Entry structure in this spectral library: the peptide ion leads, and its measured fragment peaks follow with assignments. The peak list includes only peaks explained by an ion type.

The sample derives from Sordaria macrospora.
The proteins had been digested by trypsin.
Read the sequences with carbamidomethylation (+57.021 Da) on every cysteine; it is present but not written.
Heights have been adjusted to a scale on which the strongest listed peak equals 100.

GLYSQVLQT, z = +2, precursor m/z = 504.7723
72.081  20 V immonium
74.060  14 T immonium
84.045  21 Q-NH3 immonium
86.097  100 L/I immonium
101.071  36 Q immonium
102.055  10 y1-H2O
120.066  47 y1
136.076  90 Y immonium
143.118  71 a2
171.113  29 b2
185.164  6 int(VL-CO)
213.159  7 int(VL)
216.097  17 int(SQ)
223.107  4 int(YS-CO)
228.134  5 int(QV)
230.113  37 y2-H2O
231.097  29 y2-NH3
242.149  17 int(LQ)
248.124  14 y2
251.102  8 int(YS)
315.165  20 int(SQV)
334.177  6 b3
341.217  5 int(QVL)
343.197  11 y3-H2O
344.181  4 y3-NH3
361.148  7 int(YSQ-H2O)
361.205  3 y3
379.160  14 int(YSQ)
403.197  4 b4-H2O
428.247  6 int(SQVL)
442.264  4 y4-H2O
478.230  11 int(YSQV)
549.263  5 b5
630.326  8 b6-H2O
648.340  8 b6
Estimated confidence: 0.99

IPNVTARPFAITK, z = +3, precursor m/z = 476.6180
129.102  27 y1-H2O
130.086  17 y1-NH3
147.113  25 y1
183.149  7 a2
184.108  7 int(PN-CO)
186.123  12 int(NV-CO)
211.145  6 b2
212.103  38 int(PN)
214.118  3 int(NV)
230.150  10 y2-H2O
248.160  35 y2
316.165  2 int(PFA)
361.243  4 y3
432.284  2 y4
433.247  8 int(FAIT)
452.274  5 y8++
502.798  21 y9++
534.306  8 b10++
552.333  27 y10++
600.840  7 y11-NH3++
639.356  3 int(PNVTAR)
649.372  4 y12-NH3++
657.880  63 y12++
676.401  6 y6
903.533  6 y8
1004.582  27 y9
1039.608  13 a10
1067.600  24 b10
1217.698  100 y11
1314.750  83 y12
Estimated confidence: 0.99

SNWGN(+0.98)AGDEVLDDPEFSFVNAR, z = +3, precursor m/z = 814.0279
175.119  6 y1
199.108  10 int(PE-CO)
201.123  2 int(EV-CO)
202.083  8 b2
213.087  2 int(DP)
227.103  20 int(PE)
229.118  5 int(EV)
246.156  4 y2
302.098  3 int(GDE)
342.129  3 int(DPE)
344.143  8 int(DEV)
360.198  12 y3
374.171  4 int(PEF)
388.158  2 b3
401.165  2 int(GDEV)
428.154  4 b4-NH3
430.172  1 int(WGN(+0.98)A)
445.185  2 b4
459.266  16 y4
606.336  25 y5
614.216  6 b6-NH3
631.242  2 b6
693.367  57 y6
840.435  60 y7
914.314  6 b9-H2O
932.334  10 b9
951.465  4 y8-H2O
969.484  26 y8
1014.374  12 b10-NH3
1031.400  5 b10
1048.523  6 y9-H2O
1049.508  2 y9-NH3
1066.530  100 y9
1181.555  13 y10
1278.556  2 y11-H2O
1296.585  26 y11
1374.559  2 b13
1409.649  5 y12
Estimated confidence: 0.90

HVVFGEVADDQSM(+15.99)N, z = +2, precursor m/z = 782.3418
120.081  10 F immonium
133.061  20 y1
187.072  31 int(GE)
209.140  70 a2
216.097  25 y2-CH4SO
217.064  11 int(SM(+15.99)-H2O)
235.075  72 int(SM(+15.99))
237.134  100 b2
244.092  14 int(DQ)
262.085  12 y2-H2O
263.070  10 y2-NH3
280.096  94 y2
300.155  53 int(EVA)
303.130  12 y3-CH4SO
318.191  69 b3-H2O
336.203  68 b3
349.116  11 y3-H2O
367.128  66 y3
430.156  9 int(ADDQ)
433.206  9 int(VFGE)
483.269  32 b4
540.290  10 b5
641.339  15 a6
669.335  93 b6
740.410  29 a7
768.405  83 b7
839.437  53 b8
954.469  39 b9
1069.492  37 b10
1180.535  9 b11-NH3
1197.532  16 b11
1267.570  31 b12-NH3
Estimated confidence: 0.99

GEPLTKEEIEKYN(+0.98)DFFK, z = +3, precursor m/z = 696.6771
147.112  33 y1
159.076  50 a2
187.071  29 b2
294.180  16 y2
441.250  16 y3
556.274  24 y4
634.653  10 y15+++
671.300  38 y5
834.359  36 y6
962.456  11 y7
1462.665  18 y11
1691.817  90 y13
1901.960  100 y15
Estimated confidence: 0.99